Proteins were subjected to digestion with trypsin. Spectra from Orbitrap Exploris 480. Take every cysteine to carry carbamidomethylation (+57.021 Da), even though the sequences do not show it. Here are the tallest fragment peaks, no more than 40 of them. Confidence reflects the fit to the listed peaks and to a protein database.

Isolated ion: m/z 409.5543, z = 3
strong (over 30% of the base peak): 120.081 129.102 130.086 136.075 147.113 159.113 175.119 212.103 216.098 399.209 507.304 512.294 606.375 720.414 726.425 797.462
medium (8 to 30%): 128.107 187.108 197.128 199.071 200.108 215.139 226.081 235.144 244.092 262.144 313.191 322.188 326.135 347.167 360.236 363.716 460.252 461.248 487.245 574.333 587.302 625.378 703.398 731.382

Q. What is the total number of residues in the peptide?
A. Residues: 11.

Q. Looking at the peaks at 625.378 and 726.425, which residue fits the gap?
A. With a residue mass of 101.048, threonine (T) matches the gap of 101.047.

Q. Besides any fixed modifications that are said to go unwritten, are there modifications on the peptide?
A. The answer is no.

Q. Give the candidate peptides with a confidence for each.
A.
1) NESVATLLHSR (prob. 0.99)

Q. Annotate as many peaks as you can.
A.
175.119	y1
399.209	y3
200.108	y3²⁺
512.294	y4
625.378	y5
313.191	y5²⁺
726.425	y6
363.716	y6²⁺
797.462	y7
244.092	b2
226.081	b2-H2O
216.098	a2

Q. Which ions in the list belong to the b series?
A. b2.

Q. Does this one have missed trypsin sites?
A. The peptide contains none.